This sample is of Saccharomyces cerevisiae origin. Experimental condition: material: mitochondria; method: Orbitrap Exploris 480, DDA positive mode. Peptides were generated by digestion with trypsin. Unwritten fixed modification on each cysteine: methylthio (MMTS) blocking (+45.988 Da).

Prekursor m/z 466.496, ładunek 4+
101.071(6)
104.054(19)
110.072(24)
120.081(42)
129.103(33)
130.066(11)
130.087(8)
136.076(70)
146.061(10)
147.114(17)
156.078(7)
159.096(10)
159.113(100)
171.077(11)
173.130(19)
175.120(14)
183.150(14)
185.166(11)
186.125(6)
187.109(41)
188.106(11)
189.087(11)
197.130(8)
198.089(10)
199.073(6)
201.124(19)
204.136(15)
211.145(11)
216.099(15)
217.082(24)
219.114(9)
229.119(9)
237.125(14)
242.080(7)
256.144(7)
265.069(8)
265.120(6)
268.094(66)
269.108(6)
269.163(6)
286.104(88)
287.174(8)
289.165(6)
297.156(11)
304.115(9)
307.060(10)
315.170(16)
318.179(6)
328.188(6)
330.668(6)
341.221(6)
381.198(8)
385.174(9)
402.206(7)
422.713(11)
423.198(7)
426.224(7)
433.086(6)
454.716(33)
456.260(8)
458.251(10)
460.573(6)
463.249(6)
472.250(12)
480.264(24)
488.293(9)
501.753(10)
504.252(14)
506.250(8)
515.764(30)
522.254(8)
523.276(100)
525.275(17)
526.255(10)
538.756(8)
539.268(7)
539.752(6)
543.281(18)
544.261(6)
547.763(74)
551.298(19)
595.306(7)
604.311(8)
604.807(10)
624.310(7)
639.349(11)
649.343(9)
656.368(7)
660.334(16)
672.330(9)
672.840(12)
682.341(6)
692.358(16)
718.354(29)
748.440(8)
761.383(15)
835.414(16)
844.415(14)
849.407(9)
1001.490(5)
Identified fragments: 104.054 = immonium M; 110.072 = immonium H; 175.120 = y(1); 188.106 = a(2); 198.089 = b(2)-H2O; 199.073 = b(2)-NH3; 216.099 = b(2); 287.174 = a(3); 289.165 = y(2); 297.156 = b(3)-H2O; 315.170 = b(3); 328.188 = int. VLD; 330.668 = y(5)++; 381.198 = y(6)++; 422.713 = y(7)-CH4SO++; 426.224 = y(3); 454.716 = y(7)++; 472.250 = y(8)-CH4SO++; 504.252 = y(8)++; 506.250 = y(4)-NH3; 515.764 = y(9)-CH4SO++; 523.276 = y(4); 525.275 = b(5)-H2O; 526.255 = b(5)-NH3; 538.756 = y(9)-H2O++; 543.281 = b(5); 547.763 = y(9)++; 595.306 = y(10)-H2O++; 604.311 = y(10)++; 604.807 = y(10)++ 13C; 639.349 = b(6)-NH3; 656.368 = b(6); 660.334 = y(5); 718.354 = y(12)++; 761.383 = y(6)
Assignment: NTVLDLLSVM[Oxidation]THPHNR
Confidence: confident
Next best: none
Mods: oxidation on M10; Chemical formula: C79H131N25O25S; Monoisotopic mass: 1861.9469 Da; Matched intensity: 37%; Species: Saccharomyces cerevisiae; Residues whose order the peaks leave open: N1-T2